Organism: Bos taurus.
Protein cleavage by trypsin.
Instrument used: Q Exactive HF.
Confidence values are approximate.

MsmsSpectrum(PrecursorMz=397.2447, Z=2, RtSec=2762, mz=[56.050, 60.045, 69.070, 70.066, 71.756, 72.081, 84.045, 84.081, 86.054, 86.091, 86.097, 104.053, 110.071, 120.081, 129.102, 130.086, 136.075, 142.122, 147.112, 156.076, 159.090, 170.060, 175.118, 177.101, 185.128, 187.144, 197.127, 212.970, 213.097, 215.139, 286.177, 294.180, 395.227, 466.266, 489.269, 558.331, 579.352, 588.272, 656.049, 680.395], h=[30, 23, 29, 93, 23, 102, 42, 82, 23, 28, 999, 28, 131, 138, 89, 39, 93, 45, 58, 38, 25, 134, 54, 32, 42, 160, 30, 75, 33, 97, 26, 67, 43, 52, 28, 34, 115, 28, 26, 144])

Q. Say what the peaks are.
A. 84.081: imm. K-NH3; 86.097: imm. L/I; 120.081: imm. F; 129.102: y1-H2O; 130.086: y1-NH3; 147.112: y1; 185.128: LA internal; 187.144: a2; 197.127: b2-H2O; 215.139: b2; 286.177: TLA internal; 294.180: y2; 395.227: y3; 466.266: y4; 579.352: y5; 680.395: y6

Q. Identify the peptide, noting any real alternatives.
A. ITLATFK
Posterior probability: 0.99

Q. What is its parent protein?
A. Ubiquitin carboxyl-terminal hydrolase 47 (USP47, A0A3Q1NK97), residues 1060 to 1066; it is shared, with other genes numbering 1.

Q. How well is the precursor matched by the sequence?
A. Error +0.4 ppm vs. calculated m/z 397.2445.

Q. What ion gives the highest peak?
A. What appears at m/z 86.097 is imm. L/I, namely the immonium ion of leucine or isoleucine.

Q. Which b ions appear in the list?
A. b2.